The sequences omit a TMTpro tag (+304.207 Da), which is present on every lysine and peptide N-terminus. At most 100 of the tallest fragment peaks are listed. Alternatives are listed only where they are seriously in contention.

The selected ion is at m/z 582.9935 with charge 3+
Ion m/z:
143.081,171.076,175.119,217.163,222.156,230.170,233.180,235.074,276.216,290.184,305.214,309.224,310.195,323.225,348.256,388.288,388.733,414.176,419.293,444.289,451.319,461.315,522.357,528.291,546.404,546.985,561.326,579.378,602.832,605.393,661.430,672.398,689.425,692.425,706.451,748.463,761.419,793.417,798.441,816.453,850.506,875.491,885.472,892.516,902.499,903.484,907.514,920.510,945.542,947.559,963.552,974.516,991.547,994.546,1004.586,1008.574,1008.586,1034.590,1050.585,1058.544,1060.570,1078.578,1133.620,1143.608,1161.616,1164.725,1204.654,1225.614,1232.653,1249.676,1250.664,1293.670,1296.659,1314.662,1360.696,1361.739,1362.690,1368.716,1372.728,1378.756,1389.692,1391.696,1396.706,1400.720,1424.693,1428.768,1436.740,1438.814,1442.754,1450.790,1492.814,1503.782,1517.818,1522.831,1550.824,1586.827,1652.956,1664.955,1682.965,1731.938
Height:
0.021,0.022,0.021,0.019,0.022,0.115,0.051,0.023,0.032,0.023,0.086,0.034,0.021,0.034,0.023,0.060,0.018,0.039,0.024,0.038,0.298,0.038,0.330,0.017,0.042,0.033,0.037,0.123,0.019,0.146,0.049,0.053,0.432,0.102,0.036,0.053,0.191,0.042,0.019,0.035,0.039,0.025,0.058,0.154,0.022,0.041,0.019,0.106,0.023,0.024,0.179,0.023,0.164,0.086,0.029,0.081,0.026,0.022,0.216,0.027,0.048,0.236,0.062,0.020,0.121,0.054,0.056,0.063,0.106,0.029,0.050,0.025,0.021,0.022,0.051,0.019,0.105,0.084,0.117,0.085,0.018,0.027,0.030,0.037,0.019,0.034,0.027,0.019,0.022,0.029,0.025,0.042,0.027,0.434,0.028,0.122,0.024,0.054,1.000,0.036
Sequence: RLDSGSASM[Oxidation]AK 99%
Molecular formula: C60[13C]14H129N17[15N]4O24S; Intensity explained: 43%; Bonds covered: 8 of 10; From protein: Long-chain specific acyl-CoA dehydrogenase, mitochondrial (Acadl, P51174); Species: Mus musculus; Neutral mass: 1745.959 Da; Residues whose order the peaks leave open: L2-D3, G5-S6
Fragment matches: 305.214 (tag ion), 388.733 (b4^2), 451.319 (y1), 461.315 (b1), 522.357 (y2), 546.404 (a2), 605.393 (y3-CH4SO), 661.430 (a3), 672.398 (b3-NH3), 689.425 (b3), 692.425 (y4-CH4SO), 816.453 (b5-NH3), 892.516 (a6), 902.499 (b6-H2O), 903.484 (b6-NH3), 907.514 (y7-CH4SO), 920.510 (b6), 963.552 (a7), 974.516 (b7-NH3), 991.547 (b7), 994.546 (y8-CH4SO), 1050.585 (a8), 1058.544 (y8), 1060.570 (b8-H2O), 1078.578 (b8), 1161.616 (b9-CH4SO), 1225.614 (b9), 1232.653 (b10-CH4SO), 1296.659 (b10)

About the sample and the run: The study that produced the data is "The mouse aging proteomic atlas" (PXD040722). Sampled organism(s): Mus musculus. Experimental condition: strain: C57BL/6J; genotype: wild type; mixed in run: ages 6, 15, 24 and 30 months. Enzyme: trypsin. Note that the instrument was Orbitrap Fusion Lumos.